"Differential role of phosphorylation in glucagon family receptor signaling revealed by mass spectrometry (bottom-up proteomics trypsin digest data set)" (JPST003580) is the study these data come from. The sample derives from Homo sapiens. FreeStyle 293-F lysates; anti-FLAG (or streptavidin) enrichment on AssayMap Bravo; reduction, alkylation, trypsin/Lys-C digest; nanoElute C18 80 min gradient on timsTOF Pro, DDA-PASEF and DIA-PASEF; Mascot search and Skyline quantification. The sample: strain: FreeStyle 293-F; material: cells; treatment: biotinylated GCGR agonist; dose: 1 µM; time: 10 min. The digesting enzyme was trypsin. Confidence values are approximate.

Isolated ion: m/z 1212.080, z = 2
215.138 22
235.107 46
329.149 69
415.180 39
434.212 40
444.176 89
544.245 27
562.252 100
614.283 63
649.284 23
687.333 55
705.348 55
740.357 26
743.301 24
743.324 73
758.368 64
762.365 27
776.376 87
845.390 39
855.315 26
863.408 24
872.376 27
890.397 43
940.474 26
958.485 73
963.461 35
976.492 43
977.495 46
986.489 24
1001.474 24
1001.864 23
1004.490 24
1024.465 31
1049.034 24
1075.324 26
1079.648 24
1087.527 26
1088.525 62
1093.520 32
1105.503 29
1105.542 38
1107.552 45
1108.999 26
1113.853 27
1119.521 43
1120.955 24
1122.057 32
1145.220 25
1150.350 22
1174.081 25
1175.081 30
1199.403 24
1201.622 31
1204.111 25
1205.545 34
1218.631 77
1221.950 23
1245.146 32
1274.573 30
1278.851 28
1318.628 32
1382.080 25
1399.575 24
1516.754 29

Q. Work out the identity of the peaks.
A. y2 = 329.15 | y3 = 444.18 | y5 = 614.28 | y6 = 743.32 | y7 = 890.40 | y10 = 1205.55 | y11 = 1318.63 | b2 = 215.14 | b7 = 705.35 | b8 = 776.38 | b9 = 863.41 | b10 = 976.49 | b11 = 1105.54 | b12 = 1218.63 | y7-H2O = 872.38 | b7-H2O = 687.33 | b8-H2O = 758.37 | b9-H2O = 845.39 | b10-H2O = 958.49 | b11-H2O = 1087.53 | b11-NH3 = 1088.53 | b15-NH3 = 1516.75 | EGID internal = 415.18 | b10 13C = 977.50

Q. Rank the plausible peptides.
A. TLSSSTQASLEIDSLFEGIDFY
Posterior probability: 99%